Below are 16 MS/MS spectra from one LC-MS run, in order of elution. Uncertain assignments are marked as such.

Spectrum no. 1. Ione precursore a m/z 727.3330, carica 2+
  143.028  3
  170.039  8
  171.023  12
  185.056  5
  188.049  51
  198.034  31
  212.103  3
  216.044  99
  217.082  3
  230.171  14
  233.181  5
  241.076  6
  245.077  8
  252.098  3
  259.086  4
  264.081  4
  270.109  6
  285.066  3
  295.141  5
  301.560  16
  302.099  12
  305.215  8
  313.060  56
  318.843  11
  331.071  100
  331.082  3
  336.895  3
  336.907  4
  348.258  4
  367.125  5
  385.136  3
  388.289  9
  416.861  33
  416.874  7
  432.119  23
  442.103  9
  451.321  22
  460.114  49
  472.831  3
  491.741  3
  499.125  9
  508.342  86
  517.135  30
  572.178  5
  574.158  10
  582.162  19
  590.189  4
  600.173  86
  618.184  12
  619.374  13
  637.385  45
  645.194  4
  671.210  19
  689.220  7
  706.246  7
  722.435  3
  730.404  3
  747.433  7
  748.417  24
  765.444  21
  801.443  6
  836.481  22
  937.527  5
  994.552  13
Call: [+42.0106]-SY[+79.9663]C[+57.0215]RQEGK[+304.2071] [0.45] / [+42.0106]-S[+79.9663]YC[+57.0215]RQEGK[+304.2071] [0.45]
The peaks do not settle the modification site.
Protein's organism: Mus musculus
Identified fragments, taking the likeliest candidate:
216.044  imm. Y(ph)
508.342  y(2)
637.385  y(3)
748.417  y(4)-NH3
451.321  y(1)
765.444  y(4)
619.374  y(3)-H2O
305.215  intact tag
747.433  y(4)-H2O

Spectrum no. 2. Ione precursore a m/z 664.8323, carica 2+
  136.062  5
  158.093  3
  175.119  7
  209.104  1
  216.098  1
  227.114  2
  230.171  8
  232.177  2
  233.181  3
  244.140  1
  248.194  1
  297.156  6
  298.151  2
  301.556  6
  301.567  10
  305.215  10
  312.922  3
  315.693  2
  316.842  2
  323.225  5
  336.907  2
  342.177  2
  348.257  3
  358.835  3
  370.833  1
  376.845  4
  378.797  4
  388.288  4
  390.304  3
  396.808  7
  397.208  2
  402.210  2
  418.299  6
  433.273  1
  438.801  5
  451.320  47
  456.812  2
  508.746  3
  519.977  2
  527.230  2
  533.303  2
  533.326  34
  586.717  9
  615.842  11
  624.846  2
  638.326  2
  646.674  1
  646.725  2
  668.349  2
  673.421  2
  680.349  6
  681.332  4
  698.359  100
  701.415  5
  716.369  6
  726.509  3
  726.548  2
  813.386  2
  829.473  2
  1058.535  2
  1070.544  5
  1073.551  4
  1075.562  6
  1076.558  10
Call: [+304.2071]-LDPAQS[+79.9663]ASR [0.70] / [+304.2071]-LDPAQSAS[+79.9663]R [0.30]
The peaks do not settle the modification site.
Protein's organism: Mus musculus
Identified fragments, taking the likeliest candidate:
698.359  y(7)-H3PO4
533.326  b(2)
615.842  prec-H3PO4^2+
305.215  intact tag
175.119  y(1)
418.299  b(1)
297.156  internal PAQ
701.415  b(4)
390.304  a(1)
158.093  y(1)-NH3
813.386  y(8)-H3PO4
402.210  y(4)-H3PO4
829.473  b(5)
673.421  a(4)
244.140  y(2)-H2O

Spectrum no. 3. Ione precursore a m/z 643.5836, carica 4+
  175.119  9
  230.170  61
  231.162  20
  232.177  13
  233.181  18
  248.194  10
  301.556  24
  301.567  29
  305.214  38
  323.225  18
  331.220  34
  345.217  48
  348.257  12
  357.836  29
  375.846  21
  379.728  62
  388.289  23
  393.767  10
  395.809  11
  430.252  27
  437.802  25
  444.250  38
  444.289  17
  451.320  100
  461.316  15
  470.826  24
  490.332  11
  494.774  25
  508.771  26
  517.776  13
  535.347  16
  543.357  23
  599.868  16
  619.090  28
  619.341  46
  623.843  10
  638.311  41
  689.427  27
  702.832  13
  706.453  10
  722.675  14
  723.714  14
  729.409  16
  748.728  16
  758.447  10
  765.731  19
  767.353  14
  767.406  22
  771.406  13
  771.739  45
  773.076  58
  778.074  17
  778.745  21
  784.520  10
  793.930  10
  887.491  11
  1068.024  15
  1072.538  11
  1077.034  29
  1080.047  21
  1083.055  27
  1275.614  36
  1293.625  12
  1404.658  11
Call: [+304.2071]-RVES[+79.9663]EESGDEEGK[+304.2071]K[+304.2071] [0.99]
Formula: C86[13C]21H179N22[15N]6O41P | Protein's organism: Mus musculus | Order taken from the database: V2-E3, S4-E5, S7-D9, G12-K13
Identified fragments:
451.320  y(1)
379.728  b(4)-H3PO4^2+
345.217  b(3)^2+
619.341  prec-H3PO4^4+ 13C
638.311  b(9)-H3PO4^2+
305.214  intact tag
444.250  b(5)-H3PO4^2+
1275.614  b(9)-H3PO4
619.090  prec-H3PO4^4+
689.427  b(3)
508.771  b(6)-H3PO4^2+
470.826  y(3)^2+
543.357  b(2)-NH3
231.162  b(1)^2+
729.409  y(8)^2+
535.347  y(4)^2+
599.868  y(5)^2+
461.316  b(1)
767.353  b(11)-H3PO4^2+
702.832  b(10)-H3PO4^2+
887.491  b(5)-H3PO4
490.332  internal GK[+304.2071]
1404.658  b(10)-H3PO4
758.447  b(4)-H3PO4
793.930  y(9)^2+

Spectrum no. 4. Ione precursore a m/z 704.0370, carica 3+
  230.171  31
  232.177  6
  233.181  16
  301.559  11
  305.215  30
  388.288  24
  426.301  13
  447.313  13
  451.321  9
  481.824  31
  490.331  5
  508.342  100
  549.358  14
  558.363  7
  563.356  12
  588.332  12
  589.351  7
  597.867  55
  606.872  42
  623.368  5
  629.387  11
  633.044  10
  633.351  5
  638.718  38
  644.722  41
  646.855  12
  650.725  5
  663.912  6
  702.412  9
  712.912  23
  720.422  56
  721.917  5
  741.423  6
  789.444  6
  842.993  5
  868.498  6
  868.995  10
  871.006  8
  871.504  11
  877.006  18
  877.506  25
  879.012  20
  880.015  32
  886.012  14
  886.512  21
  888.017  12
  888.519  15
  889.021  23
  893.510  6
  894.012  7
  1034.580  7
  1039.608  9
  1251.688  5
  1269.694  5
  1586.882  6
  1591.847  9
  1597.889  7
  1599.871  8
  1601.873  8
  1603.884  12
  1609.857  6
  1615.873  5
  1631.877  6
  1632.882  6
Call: [+304.2071]-K[+304.2071]RS[+79.9663]YS[+79.9663]PDGK[+304.2071] [0.98]
Formula: C68[13C]21H149N17[15N]6O30P2 | Order taken from the database: K1-R2, S3-S5
Identified fragments:
508.342  y(2)
720.422  y(4)
481.824  b(3)-H3PO4^2+
305.215  intact tag
447.313  b(2)^2+
646.855  b(5)-H3PO4^2+
563.356  b(4)-H3PO4^2+
702.412  y(4)-H2O
451.321  y(1)
789.444  y(5)-H3PO4
490.331  y(2)-H2O
623.368  y(3)

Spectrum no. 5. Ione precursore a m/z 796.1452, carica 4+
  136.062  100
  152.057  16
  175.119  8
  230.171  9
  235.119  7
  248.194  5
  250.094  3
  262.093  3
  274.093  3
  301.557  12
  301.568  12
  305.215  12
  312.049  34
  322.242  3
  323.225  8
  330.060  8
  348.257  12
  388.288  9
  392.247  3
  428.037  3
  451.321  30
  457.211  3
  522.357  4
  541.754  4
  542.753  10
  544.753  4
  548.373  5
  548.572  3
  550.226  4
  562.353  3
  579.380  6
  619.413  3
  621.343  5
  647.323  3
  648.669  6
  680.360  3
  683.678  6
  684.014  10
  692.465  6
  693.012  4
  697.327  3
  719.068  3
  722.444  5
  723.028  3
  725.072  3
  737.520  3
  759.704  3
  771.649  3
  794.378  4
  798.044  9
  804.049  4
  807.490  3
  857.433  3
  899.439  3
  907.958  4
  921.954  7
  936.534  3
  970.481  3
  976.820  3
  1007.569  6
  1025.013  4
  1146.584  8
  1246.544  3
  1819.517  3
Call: [+304.2071]-RTQSS[+79.9663]GQDGRPQEEPHAEDLQK[+304.2071] [0.75] / [+304.2071]-RTQS[+79.9663]SGQDGRPQEEPHAEDLQK[+304.2071] [0.10] / [+304.2071]-RT[+79.9663]QSSGQDGRPQEEPHAEDLQK[+304.2071] [0.10]
The peaks do not settle the modification site.
Protein's organism: Mus musculus
Identified fragments, taking the likeliest candidate:
451.321  y(1)
305.215  intact tag
1146.584  b(8)-H3PO4
921.954  b(14)-H3PO4^2+
579.380  y(2)
692.465  y(3)
1007.569  y(6)
621.343  y(8)^2+
680.360  b(10)-H3PO4^2+
771.649  prec-H3PO4^4+
857.433  b(13)-H3PO4^2+
807.490  y(4)
970.481  b(15)-H3PO4^2+
936.534  y(5)

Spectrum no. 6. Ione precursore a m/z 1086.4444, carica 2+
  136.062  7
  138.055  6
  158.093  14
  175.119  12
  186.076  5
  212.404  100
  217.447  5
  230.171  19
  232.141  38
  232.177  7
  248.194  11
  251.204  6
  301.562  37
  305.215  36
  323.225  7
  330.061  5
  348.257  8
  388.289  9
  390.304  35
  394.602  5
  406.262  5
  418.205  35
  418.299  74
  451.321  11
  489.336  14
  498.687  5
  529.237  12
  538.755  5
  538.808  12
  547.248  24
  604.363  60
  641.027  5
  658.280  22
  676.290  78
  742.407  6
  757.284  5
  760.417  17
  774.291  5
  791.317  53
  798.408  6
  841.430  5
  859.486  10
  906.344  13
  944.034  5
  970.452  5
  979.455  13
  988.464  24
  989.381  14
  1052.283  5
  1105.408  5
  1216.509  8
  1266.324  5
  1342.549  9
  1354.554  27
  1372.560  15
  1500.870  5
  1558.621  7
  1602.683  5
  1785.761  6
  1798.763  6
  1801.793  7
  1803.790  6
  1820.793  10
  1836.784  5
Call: [+304.2071]-IADSS[+79.9663]VQT[+79.9663]DDEEGEGR [0.65] / [+304.2071]-IADS[+79.9663]SVQT[+79.9663]DDEEGEGR [0.35]
The peaks do not settle the modification site.
Protein's organism: Mus musculus
Identified fragments, taking the likeliest candidate:
676.290  y(6)
418.299  b(1)
604.363  b(3)
791.317  y(7)
232.141  y(2)
305.215  intact tag
418.205  y(4)
390.304  a(1)
547.248  y(5)
658.280  y(6)-H2O
760.417  b(5)-H3PO4
489.336  b(2)
989.381  y(9)-H3PO4
158.093  y(1)-NH3
906.344  y(8)
175.119  y(1)
529.237  y(5)-H2O
859.486  b(6)-H3PO4
1216.509  y(11)-H3PO4
774.291  y(7)-NH3

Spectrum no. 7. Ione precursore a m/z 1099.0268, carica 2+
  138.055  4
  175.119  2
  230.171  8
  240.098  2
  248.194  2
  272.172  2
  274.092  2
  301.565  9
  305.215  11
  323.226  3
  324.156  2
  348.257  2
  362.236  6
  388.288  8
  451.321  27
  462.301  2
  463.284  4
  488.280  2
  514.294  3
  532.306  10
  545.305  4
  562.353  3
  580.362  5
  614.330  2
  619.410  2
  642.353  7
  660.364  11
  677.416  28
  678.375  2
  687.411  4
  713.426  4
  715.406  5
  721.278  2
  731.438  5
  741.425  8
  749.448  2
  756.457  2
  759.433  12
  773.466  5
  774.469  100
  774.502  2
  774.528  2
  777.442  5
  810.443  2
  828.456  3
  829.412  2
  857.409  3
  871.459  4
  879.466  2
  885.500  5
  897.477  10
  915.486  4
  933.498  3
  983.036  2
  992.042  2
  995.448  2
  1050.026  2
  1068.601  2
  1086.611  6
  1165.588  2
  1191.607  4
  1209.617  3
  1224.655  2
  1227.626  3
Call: [+304.2071]-GTS[+79.9663]QVSS[+79.9663]PSQPPEK[+304.2071] [0.50] / [+304.2071]-GTSQVS[+79.9663]S[+79.9663]PSQPPEK[+304.2071] [0.30] / [+304.2071]-GTS[+79.9663]QVS[+79.9663]SPSQPPEK[+304.2071] [0.05]
The peaks do not settle the modification site.
Protein's organism: Mus musculus
Identified fragments, taking the likeliest candidate:
774.469  y(4)
677.416  y(3)
451.321  y(1)
759.433  b(5)-H3PO4
660.364  b(4)-H3PO4
305.215  intact tag
532.306  b(3)-H3PO4
362.236  b(1)
1086.611  y(7)
580.362  y(2)
885.500  y(5)-NH3
463.284  b(2)
562.353  y(2)-H2O
857.409  b(5)
829.412  a(5)
756.457  y(4)-H2O
324.156  internal PPE
1068.601  y(7)-H2O

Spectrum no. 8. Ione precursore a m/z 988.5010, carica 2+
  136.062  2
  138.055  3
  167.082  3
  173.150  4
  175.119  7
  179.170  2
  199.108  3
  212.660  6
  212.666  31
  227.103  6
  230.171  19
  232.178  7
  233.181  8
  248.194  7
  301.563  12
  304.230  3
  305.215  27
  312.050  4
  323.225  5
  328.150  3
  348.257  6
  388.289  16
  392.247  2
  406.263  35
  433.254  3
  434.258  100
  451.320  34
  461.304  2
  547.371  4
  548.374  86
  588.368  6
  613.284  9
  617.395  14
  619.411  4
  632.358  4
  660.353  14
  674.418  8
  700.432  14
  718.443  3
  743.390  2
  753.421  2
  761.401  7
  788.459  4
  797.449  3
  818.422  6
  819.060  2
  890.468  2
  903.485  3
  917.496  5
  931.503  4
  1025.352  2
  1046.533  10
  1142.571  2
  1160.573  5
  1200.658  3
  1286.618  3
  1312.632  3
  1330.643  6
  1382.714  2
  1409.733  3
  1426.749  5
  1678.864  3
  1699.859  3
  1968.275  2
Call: [+304.2071]-EPETGLDNTS[+79.9663]PK[+304.2071] [0.98]
Formula: C69[13C]14H137N16[15N]4O32P | Protein's organism: Mus musculus | Order taken from the database: P2-E3, T9-S10
Identified fragments:
434.258  b(1)
548.374  y(2)
406.263  a(1)
451.320  y(1)
305.215  intact tag
660.353  b(3)
617.395  y(3)-H3PO4
1046.533  b(7)
613.284  internal PETGLD
761.401  b(4)
227.103  internal PE
818.422  b(5)
1330.643  b(10)-H3PO4
1160.573  b(8)
931.503  b(6)
632.358  a(3)
328.150  internal PET
199.108  internal PE-CO
718.443  y(4)-H3PO4
1142.571  b(8)-H2O
743.390  b(4)-H2O

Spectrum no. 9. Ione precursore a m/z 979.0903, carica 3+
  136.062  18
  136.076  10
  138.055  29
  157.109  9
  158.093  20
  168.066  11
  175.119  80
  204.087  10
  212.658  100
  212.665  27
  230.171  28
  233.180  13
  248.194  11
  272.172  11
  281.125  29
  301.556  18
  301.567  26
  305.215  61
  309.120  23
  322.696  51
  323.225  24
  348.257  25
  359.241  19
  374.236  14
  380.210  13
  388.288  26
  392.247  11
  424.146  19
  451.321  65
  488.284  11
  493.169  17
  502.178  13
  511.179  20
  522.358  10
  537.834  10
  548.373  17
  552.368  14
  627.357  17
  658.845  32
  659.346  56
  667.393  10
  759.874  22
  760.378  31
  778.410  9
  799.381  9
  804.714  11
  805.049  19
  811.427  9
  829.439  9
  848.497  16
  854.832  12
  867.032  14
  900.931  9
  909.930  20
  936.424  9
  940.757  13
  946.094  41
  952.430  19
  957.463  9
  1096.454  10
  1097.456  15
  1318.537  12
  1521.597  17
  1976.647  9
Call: [+42.0106]-AGS[+79.9663]ADSYTSRPSDSDVSLEEDREAIR [0.40] / [+42.0106]-AGSADSYTSRPS[+79.9663]DSDVSLEEDREAIR [0.15] / [+42.0106]-AGSADS[+79.9663]YTSRPSDSDVSLEEDREAIR [0.10] / [+42.0106]-AGSADSYTS[+79.9663]RPSDSDVSLEEDREAIR [0.10] / another sequence or form [0.25]
The peaks do not settle the modification site.
Identified fragments, taking the likeliest candidate:
175.119  y(1)
322.696  y(5)^2+
658.845  y(11)^2+
760.378  y(13)^2+ 13C
759.874  y(13)^2+
158.093  y(1)-NH3
359.241  y(3)
627.357  y(5)-NH3
1097.456  b(21)-H3PO4^2+
380.210  y(6)^2+
502.178  internal PSDSD
488.284  y(4)
136.076  imm. Y
157.109  y(1)-H2O

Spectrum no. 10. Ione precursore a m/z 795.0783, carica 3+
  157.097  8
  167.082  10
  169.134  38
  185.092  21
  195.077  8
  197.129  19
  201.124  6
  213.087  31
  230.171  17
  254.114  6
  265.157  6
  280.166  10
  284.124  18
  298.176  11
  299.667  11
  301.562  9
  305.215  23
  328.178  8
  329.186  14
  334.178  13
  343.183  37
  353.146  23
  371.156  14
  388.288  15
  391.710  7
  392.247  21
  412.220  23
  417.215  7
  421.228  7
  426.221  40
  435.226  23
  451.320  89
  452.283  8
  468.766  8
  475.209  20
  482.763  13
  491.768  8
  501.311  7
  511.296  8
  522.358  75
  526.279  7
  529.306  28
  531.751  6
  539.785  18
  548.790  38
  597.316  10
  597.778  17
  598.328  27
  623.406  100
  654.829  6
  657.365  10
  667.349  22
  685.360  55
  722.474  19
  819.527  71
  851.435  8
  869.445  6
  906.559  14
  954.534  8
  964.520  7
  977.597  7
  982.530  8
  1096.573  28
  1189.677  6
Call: [+304.2071]-SHS[+79.9663]SPSLNPDASPVTAK[+304.2071] [0.75] / [+304.2071]-SHSS[+79.9663]PSLNPDASPVTAK[+304.2071] [0.25]
The peaks do not settle the modification site.
Protein's organism: Mus musculus
Identified fragments, taking the likeliest candidate:
623.406  y(3)
451.320  y(1)
522.358  y(2)
819.527  y(5)
685.360  b(4)-H3PO4
169.134  internal PV-CO
548.790  b(8)-H3PO4^2+
343.183  b(4)-H3PO4^2+
213.087  internal PD
529.306  b(2)
1096.573  b(8)-H3PO4
598.328  b(3)-H3PO4
305.215  intact tag
412.220  internal PSLN
435.226  b(6)-H3PO4^2+
185.092  internal SP
392.247  b(1)
475.209  b(6)-H2O^2+
197.129  internal PV
722.474  y(4)
284.124  internal PDA
597.778  b(8)^2+
906.559  y(6)
371.156  internal PDAS
299.667  b(3)-H3PO4^2+
298.176  internal PSL
280.166  internal PSL-H2O
167.082  internal SP-H2O
597.316  b(9)-H3PO4^2+
982.530  b(7)-H3PO4
491.768  b(7)-H3PO4^2+
157.097  internal SP-CO
511.296  b(2)-H2O
977.597  y(7)
501.311  a(2)
391.710  b(5)-H3PO4^2+
654.829  b(10)-H3PO4^2+
531.751  b(7)-H2O^2+
265.157  b(2)^2+
201.124  internal SL
869.445  b(6)-H3PO4
1189.677  y(9)

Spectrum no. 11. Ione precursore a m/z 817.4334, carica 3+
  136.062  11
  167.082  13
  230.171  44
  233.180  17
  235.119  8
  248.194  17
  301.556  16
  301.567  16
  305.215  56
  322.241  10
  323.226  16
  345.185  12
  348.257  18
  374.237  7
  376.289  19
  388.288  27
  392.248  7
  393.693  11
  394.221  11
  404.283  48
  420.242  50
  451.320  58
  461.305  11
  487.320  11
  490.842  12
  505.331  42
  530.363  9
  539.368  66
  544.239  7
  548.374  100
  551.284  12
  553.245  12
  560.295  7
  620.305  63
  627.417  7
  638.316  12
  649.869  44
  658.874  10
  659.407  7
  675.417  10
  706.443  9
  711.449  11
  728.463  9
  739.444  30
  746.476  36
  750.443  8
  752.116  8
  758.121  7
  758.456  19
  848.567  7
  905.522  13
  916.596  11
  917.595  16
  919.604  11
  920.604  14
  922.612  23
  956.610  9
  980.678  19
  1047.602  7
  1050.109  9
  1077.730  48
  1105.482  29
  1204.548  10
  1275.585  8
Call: [+304.2071]-DMSPS[+79.9663]EGDVAPPK[+304.2071]K[+304.2071] [0.65] / [+304.2071]-DMS[+79.9663]PSEGDVAPPK[+304.2071]K[+304.2071] [0.35]
The peaks do not settle the modification site.
Protein's organism: Mus musculus
Identified fragments, taking the likeliest candidate:
539.368  y(4)^2+
620.305  b(3)-H2O
451.320  y(1)
305.215  intact tag
420.242  b(1)
1077.730  y(4)
1105.482  b(8)-H3PO4
980.678  y(3)
638.316  b(3)
551.284  b(2)
490.842  y(3)^2+
1204.548  b(9)-H3PO4
1275.585  b(10)-H3PO4
392.248  a(1)
627.417  internal PPK[+304.2071]

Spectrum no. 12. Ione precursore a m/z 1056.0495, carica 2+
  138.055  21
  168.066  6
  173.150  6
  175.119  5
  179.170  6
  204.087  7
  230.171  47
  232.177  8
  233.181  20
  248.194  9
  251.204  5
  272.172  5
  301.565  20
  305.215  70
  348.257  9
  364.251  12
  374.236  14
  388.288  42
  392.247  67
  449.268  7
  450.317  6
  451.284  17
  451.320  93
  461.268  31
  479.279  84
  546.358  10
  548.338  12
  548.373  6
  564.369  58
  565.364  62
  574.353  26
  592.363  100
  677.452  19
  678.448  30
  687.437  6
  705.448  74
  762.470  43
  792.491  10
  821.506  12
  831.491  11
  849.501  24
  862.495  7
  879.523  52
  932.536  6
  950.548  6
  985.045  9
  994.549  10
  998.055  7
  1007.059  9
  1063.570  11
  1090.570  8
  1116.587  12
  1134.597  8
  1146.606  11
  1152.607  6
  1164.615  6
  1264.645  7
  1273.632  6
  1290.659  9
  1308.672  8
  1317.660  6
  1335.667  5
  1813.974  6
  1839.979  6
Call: [+304.2071]-SSLLGSTS[+79.9663]DSNLNK[+304.2071] [0.95]
Formula: C73[13C]14H150N19[15N]4O34P | Protein's organism: Mus musculus | Order taken from the database: none
Identified fragments:
592.363  b(3)
451.320  y(1)
479.279  b(2)
705.448  b(4)
305.215  intact tag
392.247  b(1)
565.364  y(2)
564.369  a(3)
879.523  y(5)
762.470  b(5)
461.268  b(2)-H2O
678.448  y(3)
574.353  b(3)-H2O
849.501  b(6)
677.452  a(4)
451.284  a(2)
364.251  a(1)
821.506  a(6)
548.338  y(2)-NH3
1063.570  y(7)-H3PO4
831.491  b(6)-H2O
792.491  y(4)
994.549  y(6)
1007.059  prec-H3PO4^2+
1134.597  b(9)-H3PO4
1308.672  y(10)-H3PO4
862.495  y(5)-NH3
1164.615  y(8)-H3PO4
687.437  b(4)-H2O
950.548  b(7)
932.536  b(7)-H2O
1335.667  b(11)-H3PO4

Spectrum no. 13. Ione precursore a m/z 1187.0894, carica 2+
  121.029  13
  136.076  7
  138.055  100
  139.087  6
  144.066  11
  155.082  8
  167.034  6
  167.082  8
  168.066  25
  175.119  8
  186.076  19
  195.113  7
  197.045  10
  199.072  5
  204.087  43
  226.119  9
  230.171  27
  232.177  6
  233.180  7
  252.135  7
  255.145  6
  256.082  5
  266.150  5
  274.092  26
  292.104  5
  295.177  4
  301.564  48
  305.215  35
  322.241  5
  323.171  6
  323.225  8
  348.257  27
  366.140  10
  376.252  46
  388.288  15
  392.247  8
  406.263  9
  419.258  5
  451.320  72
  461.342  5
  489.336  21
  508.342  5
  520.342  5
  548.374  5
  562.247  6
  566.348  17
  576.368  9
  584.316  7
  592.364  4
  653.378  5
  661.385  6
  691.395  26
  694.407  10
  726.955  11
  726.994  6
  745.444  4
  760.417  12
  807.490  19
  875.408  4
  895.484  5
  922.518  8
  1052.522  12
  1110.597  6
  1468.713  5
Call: [+304.2071]-ALSDS[+79.9663]YELSTDLQDK[+304.2071] [0.99]
Formula: C87[13C]14H164N19[15N]4O39P | Protein's organism: Mus musculus | Order taken from the database: S5-L8, S9-T10
Identified fragments:
451.320  y(1)
376.252  b(1)
305.215  intact tag
348.257  a(1)
691.395  b(4)
489.336  b(2)
807.490  y(4)
566.348  y(2)
1052.522  b(7)-H3PO4
760.417  b(5)-H3PO4
694.407  y(3)
576.368  b(3)
922.518  y(5)
136.076  imm. Y
1110.597  y(7)
548.374  a(3)
461.342  a(2)
1468.713  b(11)-H3PO4

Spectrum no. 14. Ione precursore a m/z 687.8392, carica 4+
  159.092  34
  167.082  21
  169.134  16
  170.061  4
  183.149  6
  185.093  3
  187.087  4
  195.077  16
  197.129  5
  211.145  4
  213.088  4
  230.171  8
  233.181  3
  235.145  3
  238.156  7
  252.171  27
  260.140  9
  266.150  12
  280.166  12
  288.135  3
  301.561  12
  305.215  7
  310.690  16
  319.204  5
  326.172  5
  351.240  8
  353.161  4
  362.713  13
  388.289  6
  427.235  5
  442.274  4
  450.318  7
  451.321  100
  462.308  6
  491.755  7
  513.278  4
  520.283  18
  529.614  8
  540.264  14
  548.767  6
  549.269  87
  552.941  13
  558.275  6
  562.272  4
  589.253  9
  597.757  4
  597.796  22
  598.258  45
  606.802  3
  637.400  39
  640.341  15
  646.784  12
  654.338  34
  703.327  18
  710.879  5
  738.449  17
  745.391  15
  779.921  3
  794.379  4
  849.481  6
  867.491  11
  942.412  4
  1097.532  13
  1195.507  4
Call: [+304.2071]-HRGS[+79.9663]EEDPLLS[+79.9663]PVETWK[+304.2071] [0.99]
Formula: C103[13C]14H186N26[15N]4O41P2 | Protein's organism: Mus musculus | Order taken from the database: R2-D7, L10-V13
Identified fragments:
451.321  y(1)
549.269  b(7)-H3PO4^2+
598.258  b(7)^2+
637.400  y(2)
159.092  imm. W
654.338  b(9)-H3PO4^2+
597.796  b(8)-H3PO4^2+
703.327  b(9)^2+
738.449  y(3)
169.134  internal PV-CO
310.690  y(2)-NH3^2+
362.713  b(4)-H3PO4^2+
1097.532  b(7)-H3PO4
646.784  b(8)^2+
867.491  y(4)
260.140  internal TW-CO
589.253  b(7)-H2O^2+
491.755  b(6)-H3PO4^2+
305.215  intact tag
183.149  internal PL-CO
849.481  y(4)-H2O
427.235  b(5)-H3PO4^2+
197.129  internal PV
319.204  y(2)^2+
326.172  internal DPL
710.879  b(10)-H3PO4^2+
794.379  b(11)-H3PO4^2+
442.274  b(1)
211.145  internal PL
213.088  internal DP
1195.507  b(7)
606.802  y(7)-H2O^2+
185.093  internal DP-CO
288.135  internal TW

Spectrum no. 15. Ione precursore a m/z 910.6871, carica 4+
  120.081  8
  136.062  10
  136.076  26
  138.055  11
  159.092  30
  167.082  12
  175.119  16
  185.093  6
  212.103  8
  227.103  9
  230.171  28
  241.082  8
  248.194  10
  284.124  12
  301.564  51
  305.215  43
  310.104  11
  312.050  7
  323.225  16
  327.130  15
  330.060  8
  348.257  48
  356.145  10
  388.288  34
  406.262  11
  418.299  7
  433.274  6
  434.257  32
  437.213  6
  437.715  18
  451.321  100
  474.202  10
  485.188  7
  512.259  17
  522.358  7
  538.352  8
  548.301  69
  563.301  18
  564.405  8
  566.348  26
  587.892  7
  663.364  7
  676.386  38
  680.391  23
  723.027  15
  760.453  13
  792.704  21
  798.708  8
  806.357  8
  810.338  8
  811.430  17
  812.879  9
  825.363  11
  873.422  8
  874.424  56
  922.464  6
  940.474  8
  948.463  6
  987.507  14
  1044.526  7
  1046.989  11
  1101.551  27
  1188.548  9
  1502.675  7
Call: [+304.2071]-ENPNDLGGWAAHGDRES[+79.9663]PADLLEMNDK[+304.2071] [0.99]
Formula: C139[13C]14H238N39[15N]4O55PS | Protein's organism: Mus musculus | Order taken from the database: P3-D5, W9-D20
Identified fragments:
451.321  y(1)
548.301  b(2)
874.424  b(5)
305.215  intact tag
434.257  b(1)
159.092  imm. W
1101.551  b(8)
566.348  y(2)
680.391  y(3)
811.430  y(4)
327.130  internal PND
987.507  b(6)
284.124  internal PAD
1046.989  b(17)-H3PO4^2+
825.363  b(20)^3+
406.262  a(1)
1188.548  b(20)-H3PO4^2+
212.103  internal NP
940.474  y(5)
1044.526  b(7)
663.364  y(3)-NH3
922.464  y(5)-H2O

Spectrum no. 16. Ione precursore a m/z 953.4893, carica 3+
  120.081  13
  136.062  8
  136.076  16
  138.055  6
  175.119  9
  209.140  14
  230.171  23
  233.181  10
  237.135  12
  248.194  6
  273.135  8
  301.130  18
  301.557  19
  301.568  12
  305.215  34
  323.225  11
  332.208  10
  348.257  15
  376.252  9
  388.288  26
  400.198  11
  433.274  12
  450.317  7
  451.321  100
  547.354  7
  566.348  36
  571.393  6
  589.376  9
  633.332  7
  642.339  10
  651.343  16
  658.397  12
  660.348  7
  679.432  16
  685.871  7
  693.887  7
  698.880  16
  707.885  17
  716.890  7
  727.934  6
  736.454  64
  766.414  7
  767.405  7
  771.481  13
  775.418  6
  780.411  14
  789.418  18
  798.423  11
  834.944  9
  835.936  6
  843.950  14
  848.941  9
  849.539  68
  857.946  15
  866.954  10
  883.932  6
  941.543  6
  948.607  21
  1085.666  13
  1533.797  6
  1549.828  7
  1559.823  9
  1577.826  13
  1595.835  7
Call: [+304.2071]-QRS[+79.9663]LSTSGESLY[+79.9663]HVLGLDK[+304.2071] [0.60] / [+304.2071]-QRSLS[+79.9663]TSGESLY[+79.9663]HVLGLDK[+304.2071] [0.10] / [+304.2071]-QRSLSTSGES[+79.9663]LY[+79.9663]HVLGLDK[+304.2071] [0.10] / [+304.2071]-QRSLSTS[+79.9663]GESLY[+79.9663]HVLGLDK[+304.2071] [0.10] / another sequence or form [0.10]
The peaks do not settle the modification site.
Protein's organism: Mus musculus
Identified fragments, taking the likeliest candidate:
451.321  y(1)
849.539  y(5)
736.454  y(4)
566.348  y(2)
305.215  intact tag
948.607  y(6)
136.076  imm. Y
679.432  y(3)
857.946  y(12)^2+
209.140  internal HV-CO
1085.666  y(7)
771.481  b(4)-H3PO4
658.397  b(3)-H3PO4
237.135  internal HV
433.274  b(1)
848.941  y(12)-H2O^2+
589.376  b(2)
660.348  b(10)-H3PO4^2+
716.890  b(11)-H3PO4^2+

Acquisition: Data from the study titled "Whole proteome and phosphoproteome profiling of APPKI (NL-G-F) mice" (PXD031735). Biological source: Mus musculus. Brains lysed, digested, labeled with 16 TMT tags and pooled; basic pH RP fractionation, 95% phosphopeptide enrichment and 5% whole proteome; nano-LC 2.5 h (proteome) or 4 h (phospho) gradient on Q Exactive HF. Sample conditions: material: brain. Digestion enzyme: trypsin. Fragmentation was carried out by HCD, with Q Exactive HF as the instrument.